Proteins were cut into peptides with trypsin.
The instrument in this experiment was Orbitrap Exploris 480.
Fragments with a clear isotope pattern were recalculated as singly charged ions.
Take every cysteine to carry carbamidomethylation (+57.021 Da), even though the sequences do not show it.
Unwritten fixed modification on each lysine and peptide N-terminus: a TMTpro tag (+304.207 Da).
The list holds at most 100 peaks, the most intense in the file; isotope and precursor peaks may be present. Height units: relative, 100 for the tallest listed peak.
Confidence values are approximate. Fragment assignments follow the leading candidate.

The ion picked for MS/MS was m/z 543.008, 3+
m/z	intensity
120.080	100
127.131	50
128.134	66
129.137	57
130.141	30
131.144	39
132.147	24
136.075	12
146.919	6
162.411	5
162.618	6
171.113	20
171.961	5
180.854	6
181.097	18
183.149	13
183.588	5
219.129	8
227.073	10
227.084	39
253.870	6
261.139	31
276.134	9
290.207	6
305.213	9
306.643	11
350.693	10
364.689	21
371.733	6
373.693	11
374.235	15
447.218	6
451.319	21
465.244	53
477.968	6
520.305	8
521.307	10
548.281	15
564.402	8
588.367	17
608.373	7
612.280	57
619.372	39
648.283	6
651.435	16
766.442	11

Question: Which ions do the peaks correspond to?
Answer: 451.319 y1, 564.402 y2, 651.435 y3, 520.305 b2, 619.372 b3, 766.442 b4, 120.080 F immonium, 305.213 tag ion, 127.131 reporter ion, 128.134 reporter ion, 129.137 reporter ion, 130.141 reporter ion, 131.144 reporter ion, 132.147 reporter ion

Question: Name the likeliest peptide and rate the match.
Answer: SQVFPLSLK, probability 0.99